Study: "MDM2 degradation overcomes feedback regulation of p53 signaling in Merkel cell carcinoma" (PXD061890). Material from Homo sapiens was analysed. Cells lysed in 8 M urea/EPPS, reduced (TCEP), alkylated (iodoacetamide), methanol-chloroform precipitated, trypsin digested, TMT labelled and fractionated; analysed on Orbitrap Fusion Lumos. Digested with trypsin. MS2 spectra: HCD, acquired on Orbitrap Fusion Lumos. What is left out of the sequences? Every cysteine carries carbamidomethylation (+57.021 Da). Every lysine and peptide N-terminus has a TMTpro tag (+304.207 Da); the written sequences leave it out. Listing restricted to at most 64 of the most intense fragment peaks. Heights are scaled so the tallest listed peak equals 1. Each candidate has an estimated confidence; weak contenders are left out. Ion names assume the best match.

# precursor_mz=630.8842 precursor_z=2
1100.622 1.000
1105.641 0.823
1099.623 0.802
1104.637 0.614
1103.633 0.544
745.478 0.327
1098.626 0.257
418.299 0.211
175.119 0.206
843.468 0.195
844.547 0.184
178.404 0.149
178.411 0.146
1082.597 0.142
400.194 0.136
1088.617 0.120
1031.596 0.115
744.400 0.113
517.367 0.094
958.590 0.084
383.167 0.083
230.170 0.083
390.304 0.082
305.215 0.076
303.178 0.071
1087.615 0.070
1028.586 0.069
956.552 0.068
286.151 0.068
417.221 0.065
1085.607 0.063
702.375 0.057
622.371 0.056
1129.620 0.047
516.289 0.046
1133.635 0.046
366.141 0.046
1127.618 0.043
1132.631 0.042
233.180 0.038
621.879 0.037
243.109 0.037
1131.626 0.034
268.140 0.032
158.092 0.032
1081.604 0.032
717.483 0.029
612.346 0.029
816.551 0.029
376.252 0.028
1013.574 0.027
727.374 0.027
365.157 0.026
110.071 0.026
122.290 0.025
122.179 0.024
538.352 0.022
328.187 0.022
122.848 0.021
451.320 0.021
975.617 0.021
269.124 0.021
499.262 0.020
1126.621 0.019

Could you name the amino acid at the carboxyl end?
It is arginine (R).

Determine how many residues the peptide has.
A total of 8 residues.

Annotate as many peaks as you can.
175.119 is y1, 303.178 is y2, 417.221 is y3, 516.289 is y4, 744.400 is y6, 843.468 is y7, 418.299 is b1, 517.367 is b2, 745.478 is b4, 844.547 is b5, 958.590 is b6, 158.092 is y1-NH3, 286.151 is y2-NH3, 400.194 is y3-NH3, 499.262 is y4-NH3, 612.346 is y5-NH3, 727.374 is y6-NH3, 390.304 is a1, 717.483 is a4, 816.551 is a5, 621.879 is precursor-H2O 2+, 622.371 is precursor-NH3 2+, 328.187 is internal VDL, 305.215 is tag ion

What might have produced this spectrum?
LVDLVNQR (secure)

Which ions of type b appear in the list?
b1, b2, b4, b5 and b6.

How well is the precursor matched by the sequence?
m/z (calc) = 630.8834; error = +1.3 ppm.

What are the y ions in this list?
y1, y2, y3, y4, y6 and y7.

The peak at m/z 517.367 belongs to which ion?
At m/z 517.367: b2, corresponding to the first 2 residues (LV), charge 1+.